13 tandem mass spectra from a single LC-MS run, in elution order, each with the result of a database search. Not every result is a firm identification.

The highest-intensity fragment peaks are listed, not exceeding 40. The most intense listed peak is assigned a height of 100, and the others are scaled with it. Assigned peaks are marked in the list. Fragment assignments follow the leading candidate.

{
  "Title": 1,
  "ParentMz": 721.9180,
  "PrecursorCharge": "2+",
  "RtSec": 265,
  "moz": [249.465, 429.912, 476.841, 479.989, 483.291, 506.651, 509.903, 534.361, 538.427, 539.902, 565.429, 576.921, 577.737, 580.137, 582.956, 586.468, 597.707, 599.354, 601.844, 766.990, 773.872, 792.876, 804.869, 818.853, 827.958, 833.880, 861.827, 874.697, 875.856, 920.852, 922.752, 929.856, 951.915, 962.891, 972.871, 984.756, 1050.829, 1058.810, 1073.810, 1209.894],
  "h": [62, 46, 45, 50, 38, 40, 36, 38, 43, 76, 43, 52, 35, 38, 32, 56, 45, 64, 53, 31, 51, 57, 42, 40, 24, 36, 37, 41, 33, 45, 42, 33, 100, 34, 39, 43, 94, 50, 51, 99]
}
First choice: unknown

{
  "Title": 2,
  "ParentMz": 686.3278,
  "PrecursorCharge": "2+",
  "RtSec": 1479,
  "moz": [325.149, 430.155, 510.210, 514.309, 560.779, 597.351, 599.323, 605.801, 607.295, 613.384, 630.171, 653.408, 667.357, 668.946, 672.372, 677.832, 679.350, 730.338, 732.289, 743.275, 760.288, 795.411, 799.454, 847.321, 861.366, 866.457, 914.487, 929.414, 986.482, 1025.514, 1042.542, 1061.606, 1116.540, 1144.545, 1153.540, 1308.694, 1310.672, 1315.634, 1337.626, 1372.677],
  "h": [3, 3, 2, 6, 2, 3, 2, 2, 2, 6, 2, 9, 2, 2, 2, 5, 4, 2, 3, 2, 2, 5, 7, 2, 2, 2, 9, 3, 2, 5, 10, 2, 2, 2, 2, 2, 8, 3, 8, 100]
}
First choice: no confident match
Some peaks fit a peptide that may have been co-isolated: GSGEQDWVNRPK [z=2] - y4 (514.309), b7 (760.288), y6 (799.454), y7 (914.487), y8 (1042.542), y11 (1315.634)

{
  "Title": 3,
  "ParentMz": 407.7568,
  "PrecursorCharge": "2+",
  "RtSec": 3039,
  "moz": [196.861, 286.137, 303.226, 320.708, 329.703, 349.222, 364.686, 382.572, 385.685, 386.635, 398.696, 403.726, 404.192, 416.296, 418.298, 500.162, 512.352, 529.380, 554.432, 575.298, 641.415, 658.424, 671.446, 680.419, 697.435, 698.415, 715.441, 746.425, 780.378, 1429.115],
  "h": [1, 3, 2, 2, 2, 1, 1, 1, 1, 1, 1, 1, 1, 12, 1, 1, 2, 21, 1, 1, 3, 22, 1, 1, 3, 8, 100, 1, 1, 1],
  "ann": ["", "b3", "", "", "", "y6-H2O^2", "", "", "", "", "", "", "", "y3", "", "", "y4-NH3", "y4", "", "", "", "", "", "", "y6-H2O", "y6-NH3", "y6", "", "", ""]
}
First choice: VADLRLK (prob. 50%)

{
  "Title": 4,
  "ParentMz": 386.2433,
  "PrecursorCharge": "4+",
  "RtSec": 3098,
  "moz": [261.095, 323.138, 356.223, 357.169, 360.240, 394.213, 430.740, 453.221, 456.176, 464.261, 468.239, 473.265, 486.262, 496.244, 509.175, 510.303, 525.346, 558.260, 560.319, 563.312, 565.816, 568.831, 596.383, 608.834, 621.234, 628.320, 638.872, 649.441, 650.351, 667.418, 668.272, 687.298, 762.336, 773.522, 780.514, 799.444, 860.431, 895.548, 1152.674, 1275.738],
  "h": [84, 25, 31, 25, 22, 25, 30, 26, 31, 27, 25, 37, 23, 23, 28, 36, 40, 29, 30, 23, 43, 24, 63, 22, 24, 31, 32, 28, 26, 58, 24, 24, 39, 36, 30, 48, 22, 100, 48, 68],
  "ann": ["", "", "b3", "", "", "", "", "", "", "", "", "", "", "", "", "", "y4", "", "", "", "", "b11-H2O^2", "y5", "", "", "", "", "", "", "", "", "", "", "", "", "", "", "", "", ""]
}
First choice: LLELIGHAVAHLKK (prob. 55%)

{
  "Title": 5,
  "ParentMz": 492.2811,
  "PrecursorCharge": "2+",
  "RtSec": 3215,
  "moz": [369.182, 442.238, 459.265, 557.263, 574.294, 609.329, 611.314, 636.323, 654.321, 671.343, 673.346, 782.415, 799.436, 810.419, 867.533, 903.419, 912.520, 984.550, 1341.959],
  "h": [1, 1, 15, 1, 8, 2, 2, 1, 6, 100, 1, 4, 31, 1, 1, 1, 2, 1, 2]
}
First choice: unknown

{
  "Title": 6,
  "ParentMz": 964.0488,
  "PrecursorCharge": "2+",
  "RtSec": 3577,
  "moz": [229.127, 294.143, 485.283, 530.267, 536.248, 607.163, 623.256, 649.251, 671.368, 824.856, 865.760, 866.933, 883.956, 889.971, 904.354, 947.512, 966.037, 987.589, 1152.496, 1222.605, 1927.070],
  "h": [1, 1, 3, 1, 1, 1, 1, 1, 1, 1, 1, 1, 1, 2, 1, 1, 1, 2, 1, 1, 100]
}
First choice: not identified

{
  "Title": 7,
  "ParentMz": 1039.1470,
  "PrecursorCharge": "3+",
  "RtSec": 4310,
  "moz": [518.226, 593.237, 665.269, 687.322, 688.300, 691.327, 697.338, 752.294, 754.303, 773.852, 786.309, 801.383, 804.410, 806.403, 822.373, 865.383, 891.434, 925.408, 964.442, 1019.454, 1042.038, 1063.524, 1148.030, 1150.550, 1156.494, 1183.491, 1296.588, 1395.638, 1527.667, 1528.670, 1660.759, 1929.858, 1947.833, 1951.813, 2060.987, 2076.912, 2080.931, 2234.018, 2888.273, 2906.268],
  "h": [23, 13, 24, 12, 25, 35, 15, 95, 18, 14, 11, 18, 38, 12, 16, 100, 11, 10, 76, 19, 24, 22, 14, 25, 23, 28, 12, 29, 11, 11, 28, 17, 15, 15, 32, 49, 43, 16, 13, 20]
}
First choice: unidentified

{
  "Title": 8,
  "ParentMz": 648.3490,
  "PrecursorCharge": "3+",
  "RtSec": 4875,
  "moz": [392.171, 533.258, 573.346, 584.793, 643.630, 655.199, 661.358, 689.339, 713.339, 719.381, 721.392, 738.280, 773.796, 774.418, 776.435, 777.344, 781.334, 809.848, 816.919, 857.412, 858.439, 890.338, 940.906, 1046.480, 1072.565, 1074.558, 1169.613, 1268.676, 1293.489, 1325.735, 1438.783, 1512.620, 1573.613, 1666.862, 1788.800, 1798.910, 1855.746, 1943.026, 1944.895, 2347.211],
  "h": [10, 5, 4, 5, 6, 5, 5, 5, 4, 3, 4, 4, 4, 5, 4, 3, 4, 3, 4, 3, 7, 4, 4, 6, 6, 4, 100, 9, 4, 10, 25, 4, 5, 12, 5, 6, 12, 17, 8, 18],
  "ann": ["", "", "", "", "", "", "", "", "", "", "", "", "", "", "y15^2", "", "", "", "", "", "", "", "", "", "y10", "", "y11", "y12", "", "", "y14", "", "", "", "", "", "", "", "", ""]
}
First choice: LYDILGVPPGASENELKK (prob. 85%)

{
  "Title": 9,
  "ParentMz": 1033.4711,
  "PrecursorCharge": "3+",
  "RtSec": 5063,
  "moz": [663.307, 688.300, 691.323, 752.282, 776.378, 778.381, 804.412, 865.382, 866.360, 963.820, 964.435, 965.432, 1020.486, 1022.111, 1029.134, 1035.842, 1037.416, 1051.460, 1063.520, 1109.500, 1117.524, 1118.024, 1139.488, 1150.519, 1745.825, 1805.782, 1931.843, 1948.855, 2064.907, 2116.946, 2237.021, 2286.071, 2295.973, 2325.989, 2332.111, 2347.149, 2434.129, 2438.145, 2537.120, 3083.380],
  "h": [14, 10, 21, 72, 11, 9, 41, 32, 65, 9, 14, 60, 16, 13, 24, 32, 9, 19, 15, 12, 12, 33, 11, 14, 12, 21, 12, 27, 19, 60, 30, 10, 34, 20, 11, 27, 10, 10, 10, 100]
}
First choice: no reliable match

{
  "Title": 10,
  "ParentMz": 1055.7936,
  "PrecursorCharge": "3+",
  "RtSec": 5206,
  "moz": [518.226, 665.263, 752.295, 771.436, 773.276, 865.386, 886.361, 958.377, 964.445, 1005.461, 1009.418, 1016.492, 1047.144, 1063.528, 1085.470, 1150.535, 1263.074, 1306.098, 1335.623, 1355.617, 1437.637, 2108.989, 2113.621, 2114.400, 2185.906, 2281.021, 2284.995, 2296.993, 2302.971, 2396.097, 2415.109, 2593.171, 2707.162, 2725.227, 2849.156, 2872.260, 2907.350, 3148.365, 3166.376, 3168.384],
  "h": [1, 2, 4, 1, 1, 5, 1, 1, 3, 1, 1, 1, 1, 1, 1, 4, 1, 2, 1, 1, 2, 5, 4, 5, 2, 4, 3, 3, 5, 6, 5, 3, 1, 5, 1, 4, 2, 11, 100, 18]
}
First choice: no confident match

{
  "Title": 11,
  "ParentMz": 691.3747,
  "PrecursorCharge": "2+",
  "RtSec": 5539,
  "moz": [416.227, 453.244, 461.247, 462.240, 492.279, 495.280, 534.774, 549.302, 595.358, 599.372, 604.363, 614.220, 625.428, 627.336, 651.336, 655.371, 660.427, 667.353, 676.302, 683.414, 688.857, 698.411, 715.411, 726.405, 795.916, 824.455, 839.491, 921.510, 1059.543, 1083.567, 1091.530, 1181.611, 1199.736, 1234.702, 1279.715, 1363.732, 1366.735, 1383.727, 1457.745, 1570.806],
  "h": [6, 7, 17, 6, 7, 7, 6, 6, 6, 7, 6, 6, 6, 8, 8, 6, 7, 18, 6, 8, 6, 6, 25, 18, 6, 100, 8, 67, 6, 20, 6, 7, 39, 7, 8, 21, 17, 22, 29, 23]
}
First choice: unidentified

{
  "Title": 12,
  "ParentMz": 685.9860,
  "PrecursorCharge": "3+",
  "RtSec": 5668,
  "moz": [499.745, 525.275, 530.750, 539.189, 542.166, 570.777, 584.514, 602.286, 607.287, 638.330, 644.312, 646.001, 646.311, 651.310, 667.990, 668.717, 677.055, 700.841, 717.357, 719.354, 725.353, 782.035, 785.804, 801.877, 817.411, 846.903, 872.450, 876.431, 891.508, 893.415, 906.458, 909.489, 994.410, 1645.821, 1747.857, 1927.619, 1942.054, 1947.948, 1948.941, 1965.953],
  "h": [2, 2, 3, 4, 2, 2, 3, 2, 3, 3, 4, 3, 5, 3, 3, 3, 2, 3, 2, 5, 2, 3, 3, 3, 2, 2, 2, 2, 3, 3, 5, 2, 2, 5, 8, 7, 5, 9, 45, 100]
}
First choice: unknown

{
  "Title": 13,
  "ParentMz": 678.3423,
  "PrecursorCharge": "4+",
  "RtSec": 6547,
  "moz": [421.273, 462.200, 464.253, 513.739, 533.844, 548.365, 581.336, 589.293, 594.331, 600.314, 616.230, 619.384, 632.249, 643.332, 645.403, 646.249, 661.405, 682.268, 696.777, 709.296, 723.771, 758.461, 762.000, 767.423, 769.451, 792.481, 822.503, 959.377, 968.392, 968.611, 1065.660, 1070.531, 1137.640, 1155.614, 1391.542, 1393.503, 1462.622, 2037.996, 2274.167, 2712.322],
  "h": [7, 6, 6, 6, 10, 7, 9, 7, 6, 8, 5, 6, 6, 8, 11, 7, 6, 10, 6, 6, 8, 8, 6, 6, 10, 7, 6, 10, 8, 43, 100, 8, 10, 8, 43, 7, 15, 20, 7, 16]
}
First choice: none found

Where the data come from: Organism(s): Homo sapiens. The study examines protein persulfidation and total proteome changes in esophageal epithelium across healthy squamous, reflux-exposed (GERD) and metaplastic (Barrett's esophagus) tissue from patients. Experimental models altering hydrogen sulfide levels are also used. Conditions of this sample: material: esophageal biopsy. Digestion: trypsin. Mass spectrometer: timsTOF Pro 2.